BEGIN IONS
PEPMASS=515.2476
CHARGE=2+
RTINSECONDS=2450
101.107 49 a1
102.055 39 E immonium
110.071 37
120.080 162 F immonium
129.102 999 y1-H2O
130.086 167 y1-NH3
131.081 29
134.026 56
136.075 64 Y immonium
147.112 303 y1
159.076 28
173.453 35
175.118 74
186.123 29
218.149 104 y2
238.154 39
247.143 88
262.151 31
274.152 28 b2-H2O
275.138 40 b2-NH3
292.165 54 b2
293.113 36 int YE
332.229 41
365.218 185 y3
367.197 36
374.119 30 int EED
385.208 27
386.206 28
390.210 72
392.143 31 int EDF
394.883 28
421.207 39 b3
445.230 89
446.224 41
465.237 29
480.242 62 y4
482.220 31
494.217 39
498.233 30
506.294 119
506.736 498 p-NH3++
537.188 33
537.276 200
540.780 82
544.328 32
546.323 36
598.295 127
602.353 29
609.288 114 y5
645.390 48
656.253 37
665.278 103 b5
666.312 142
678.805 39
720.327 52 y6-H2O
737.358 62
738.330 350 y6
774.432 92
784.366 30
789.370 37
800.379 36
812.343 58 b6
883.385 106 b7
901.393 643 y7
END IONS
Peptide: KYEEDFAK 99%
Precursor error: -0.8 ppm
Matched intensity: 67%
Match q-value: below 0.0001
Protein: DegT/DnrJ/EryC1/StrS aminotransferase family protein (CLOSTASPAR_01057, C0CVQ4)
Taxon: [Clostridium] asparagiforme
Neutral mass: 1028.481 Da

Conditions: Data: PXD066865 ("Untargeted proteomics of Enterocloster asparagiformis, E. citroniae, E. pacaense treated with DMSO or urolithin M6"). Conditions of this sample: material: cell lysate; treatment: vehicle (DMSO); time: 4 h. The enzyme used for digestion was trypsin. Run on Orbitrap Fusion.